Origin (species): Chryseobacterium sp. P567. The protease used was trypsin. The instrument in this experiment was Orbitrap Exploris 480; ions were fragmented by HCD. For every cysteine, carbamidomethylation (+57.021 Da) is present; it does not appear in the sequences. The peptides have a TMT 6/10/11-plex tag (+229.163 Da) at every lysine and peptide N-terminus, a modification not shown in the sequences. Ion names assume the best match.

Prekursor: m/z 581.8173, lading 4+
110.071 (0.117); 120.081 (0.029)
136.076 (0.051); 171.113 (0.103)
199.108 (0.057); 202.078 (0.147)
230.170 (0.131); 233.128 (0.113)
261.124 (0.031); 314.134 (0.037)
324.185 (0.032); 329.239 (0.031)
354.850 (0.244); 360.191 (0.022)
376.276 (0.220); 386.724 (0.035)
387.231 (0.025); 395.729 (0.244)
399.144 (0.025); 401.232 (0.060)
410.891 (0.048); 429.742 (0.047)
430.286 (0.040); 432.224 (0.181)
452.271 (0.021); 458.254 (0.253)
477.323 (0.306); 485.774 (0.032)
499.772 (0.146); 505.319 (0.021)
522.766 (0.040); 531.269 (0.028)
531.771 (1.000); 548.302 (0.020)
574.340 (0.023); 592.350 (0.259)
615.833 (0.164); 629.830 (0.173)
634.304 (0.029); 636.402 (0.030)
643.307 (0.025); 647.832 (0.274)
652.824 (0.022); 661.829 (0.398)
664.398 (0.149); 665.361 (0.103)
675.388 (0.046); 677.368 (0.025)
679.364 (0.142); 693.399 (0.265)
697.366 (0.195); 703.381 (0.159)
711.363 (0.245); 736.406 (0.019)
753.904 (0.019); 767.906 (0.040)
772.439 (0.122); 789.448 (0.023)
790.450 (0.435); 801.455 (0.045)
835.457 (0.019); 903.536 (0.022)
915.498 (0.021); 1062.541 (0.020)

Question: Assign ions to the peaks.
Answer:
376.276 → y1 +K
477.323 → y2 +T
592.350 → y3 +D
693.399 → y4 +T
790.450 → y5 +P
395.729 → y5(2+)
903.536 → y6 +L
452.271 → y6(2+)
329.239 → b1 +V
430.286 → b2 +T
664.398 → b4 +PH
801.455 → b5 +H
401.232 → b5(2+)
429.742 → b6(2+) +G
915.498 → b7 +G
458.254 → b7(2+)
1062.541 → b8 +M(ox)
531.771 → b8(2+)
354.850 → b8(3+)
661.829 → b10(2+) +PY
711.363 → b11(2+) +V
767.906 → b12(2+) +L
574.340 → y3-18
675.388 → y4-18
772.439 → y5-18
386.724 → y5-18(2+)
522.766 → b8-18(2+)
652.824 → b10-18(2+)
636.402 → a4
171.113 → internal TP-28
199.108 → internal TP
233.128 → internal PY-28
261.124 → internal PY
314.134 → internal PTD
360.191 → internal PYV
399.144 → internal HGGM(ox)
110.071 → H immonium
136.076 → Y immonium
230.170 → tag ion

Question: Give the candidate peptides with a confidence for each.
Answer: VTPHHGGM(ox)PYVLPTDTK (firm, 99%)

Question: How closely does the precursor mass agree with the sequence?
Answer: That is an error of 0.0 ppm, since the calculated m/z is 581.8173.

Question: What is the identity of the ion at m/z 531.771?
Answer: m/z 531.771 is identified as b8(2+), representing the first 8 residues (VTPHHGGM), charge 2+.